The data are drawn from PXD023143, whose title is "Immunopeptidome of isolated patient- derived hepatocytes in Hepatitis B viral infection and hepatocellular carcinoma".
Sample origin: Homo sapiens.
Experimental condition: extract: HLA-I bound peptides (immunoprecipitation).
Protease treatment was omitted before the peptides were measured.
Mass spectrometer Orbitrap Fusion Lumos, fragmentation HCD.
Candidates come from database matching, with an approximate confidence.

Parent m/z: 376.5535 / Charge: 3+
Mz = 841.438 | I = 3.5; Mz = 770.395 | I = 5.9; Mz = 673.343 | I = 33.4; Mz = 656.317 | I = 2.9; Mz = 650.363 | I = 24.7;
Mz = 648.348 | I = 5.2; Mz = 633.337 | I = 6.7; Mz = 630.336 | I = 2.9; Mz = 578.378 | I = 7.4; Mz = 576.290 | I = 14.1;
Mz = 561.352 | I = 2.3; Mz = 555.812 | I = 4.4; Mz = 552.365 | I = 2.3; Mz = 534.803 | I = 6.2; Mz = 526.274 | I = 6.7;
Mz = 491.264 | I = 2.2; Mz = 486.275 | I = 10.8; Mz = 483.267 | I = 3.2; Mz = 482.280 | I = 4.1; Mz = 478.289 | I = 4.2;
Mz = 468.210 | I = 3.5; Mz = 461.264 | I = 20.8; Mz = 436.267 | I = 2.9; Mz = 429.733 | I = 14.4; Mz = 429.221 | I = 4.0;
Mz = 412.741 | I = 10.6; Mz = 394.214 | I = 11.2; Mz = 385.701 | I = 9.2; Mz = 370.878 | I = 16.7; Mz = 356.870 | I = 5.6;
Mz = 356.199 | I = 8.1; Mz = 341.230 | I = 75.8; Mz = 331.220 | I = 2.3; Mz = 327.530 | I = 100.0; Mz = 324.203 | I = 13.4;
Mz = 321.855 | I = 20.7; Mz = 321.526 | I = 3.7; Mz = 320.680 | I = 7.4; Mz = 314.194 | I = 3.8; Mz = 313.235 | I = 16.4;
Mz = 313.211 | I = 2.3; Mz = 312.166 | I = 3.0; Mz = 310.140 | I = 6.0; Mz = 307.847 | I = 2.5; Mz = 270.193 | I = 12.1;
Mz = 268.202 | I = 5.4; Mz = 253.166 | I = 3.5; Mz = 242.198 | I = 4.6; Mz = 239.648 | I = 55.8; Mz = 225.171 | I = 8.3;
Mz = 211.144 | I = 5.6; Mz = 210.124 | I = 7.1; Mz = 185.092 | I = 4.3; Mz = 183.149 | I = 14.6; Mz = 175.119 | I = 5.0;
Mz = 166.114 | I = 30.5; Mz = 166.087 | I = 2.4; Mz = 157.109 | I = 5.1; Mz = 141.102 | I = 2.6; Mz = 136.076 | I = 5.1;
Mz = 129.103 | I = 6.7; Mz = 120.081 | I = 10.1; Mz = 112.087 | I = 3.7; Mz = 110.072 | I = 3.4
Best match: RIAPPDRRF (very high, 99%)
Calculated mass: 1126.6360 Da | Mass error: +2.4 ppm | Intensity explained: 54% | Bonds covered: 5 of 8 | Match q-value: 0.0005 | Observed mass: 1126.639 Da | Order not fixed by the main ion series: P4-D6
Ions assigned: [(112.087, "imm R-17"), (120.081, "imm F"), (166.087, "y1"), (239.648, "y3^2"), (242.198, "a2"), (253.166, "b2-17"), (270.193, "b2"), (310.140, "PPD internal"), (313.211, "RR internal"), (313.235, "a3"), (324.203, "b3-17"), (341.230, "b3"), (370.878, "precursor-17^3"), (385.701, "y6-17^2"), (394.214, "y6^2"), (429.733, "y7^2"), (461.264, "y3-17"), (478.289, "y3"), (486.275, "y8^2"), (576.290, "y4-17"), (633.337, "b6-17"), (650.363, "b6"), (673.343, "y5-17"), (770.395, "y6-17"), (841.438, "y7-17")]